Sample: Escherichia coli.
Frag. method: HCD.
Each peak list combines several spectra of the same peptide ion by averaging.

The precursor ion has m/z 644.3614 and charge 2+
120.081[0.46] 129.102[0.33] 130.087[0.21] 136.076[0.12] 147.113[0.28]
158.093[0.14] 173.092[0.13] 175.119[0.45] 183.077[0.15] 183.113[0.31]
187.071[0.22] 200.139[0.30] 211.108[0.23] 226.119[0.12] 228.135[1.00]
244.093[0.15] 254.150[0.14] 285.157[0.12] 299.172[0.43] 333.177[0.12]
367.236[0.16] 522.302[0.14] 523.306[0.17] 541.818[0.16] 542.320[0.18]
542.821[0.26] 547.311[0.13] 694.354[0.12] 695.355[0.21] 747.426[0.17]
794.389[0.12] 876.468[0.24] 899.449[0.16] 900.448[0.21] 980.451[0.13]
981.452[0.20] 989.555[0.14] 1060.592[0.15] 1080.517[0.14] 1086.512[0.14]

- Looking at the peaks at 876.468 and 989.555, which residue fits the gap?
  Gap: 113.087 | Match: leucine or isoleucine (L/I) | Residue mass: 113.084

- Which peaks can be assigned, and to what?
  129.10 y1-H2O; 130.09 y1-NH3; 147.11 y1; 187.07 internal-AS[+27.9949]; 200.14 a2; 211.11 b2-NH3; 228.14 b2; 299.17 b3; 333.18 y3; 547.31 y5; 747.43 y7; 876.47 y8; 989.56 y9; 1060.59 y10

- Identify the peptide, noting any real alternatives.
  #1 INALETVTIAS[+27.9949]K: firm

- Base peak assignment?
  The ion at m/z 228.135 is b2, corresponding to the first 2 residues (IN), charge 1+.

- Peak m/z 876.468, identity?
  Assignment for m/z 876.468: y8, i.e. the last 8 residues (ETVTIASK), charge 1+.

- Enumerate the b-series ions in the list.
  b2 and b3.

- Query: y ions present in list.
  y1, y3, y5, y7, y8, y9 and y10.